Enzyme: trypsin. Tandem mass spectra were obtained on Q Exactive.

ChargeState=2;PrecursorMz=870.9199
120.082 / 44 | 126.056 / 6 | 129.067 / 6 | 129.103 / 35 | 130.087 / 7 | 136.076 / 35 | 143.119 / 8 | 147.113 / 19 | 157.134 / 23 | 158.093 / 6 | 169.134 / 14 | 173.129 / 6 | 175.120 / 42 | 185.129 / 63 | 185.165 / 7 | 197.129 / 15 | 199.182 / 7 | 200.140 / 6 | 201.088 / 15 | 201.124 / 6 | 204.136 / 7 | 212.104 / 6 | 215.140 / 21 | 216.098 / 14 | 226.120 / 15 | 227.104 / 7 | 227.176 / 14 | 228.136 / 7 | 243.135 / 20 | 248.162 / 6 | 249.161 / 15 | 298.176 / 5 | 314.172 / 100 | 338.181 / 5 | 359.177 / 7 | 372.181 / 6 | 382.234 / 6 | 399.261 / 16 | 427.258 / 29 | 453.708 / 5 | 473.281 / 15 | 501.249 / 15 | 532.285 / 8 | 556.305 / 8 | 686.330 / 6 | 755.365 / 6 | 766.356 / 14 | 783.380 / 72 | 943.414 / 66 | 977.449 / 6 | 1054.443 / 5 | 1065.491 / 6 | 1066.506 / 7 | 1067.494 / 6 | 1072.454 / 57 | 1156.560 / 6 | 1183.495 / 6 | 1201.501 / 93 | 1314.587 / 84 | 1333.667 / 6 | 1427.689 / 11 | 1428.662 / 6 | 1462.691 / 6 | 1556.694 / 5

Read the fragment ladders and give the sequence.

The uncharged mass of the precursor at m/z 870.9199 (2+) is 1739.825 Da.

y-ion ladder, read starting at the C-terminus, from H2O plus a proton (19.018):
y1 175.120: +156.102 = R
y2 338.181: +163.061 = Y
y3 501.249: +163.068 = Y
y5 686.330: +185.081 = a gap that fits A + N, or G + Q (order open)
y6 783.380: +97.050 = P
y7 943.414: +160.034 = C(+57.02)
y8 1072.454: +129.040 = E
y9 1201.501: +129.047 = E
y10 1314.587: +113.086 = L/I
Delta mass, final y ion to intact peptide (MH+): 426.25 = a gap of unknown composition

Start at 1.007 (a proton) and follow the b series from the N-terminus:
b2 185.129: +184.122 = a gap that fits A + L/I (order open)
b3 314.172: +129.043 = E
b4 427.258: +113.086 = L/I

That gives [184.122 Da]ELLEEC[+57.0215]P[185.081 Da]YYR; these steps do not settle the rest. L = Leu or Ile.

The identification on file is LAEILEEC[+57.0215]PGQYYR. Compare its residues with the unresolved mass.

Gap 184.122 -> LA (184.121)
Gap 185.081 -> GQ (185.080)
Its calculated mass is 1739.819 Da, and the precursor gives 1739.825.

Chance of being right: 99%
Ion assignments: imm Y at 136.076, a2 at 157.134, y1-NH3 at 158.093, y1 at 175.120, b2 at 185.129, int(IL-CO) at 199.182, int(AE) at 201.088, int(EI-CO) at 215.140, int(IL) at 227.176, int(EI) at 243.135, b3 at 314.172, y2 at 338.181, int(LEE) at 372.181, a4 at 399.261, b4 at 427.258, y3 at 501.249, y5 at 686.330, y6-NH3 at 766.356, y6 at 783.380, y7 at 943.414, y8-H2O at 1054.443, y8 at 1072.454, y9-H2O at 1183.495, y9 at 1201.501, y10 at 1314.587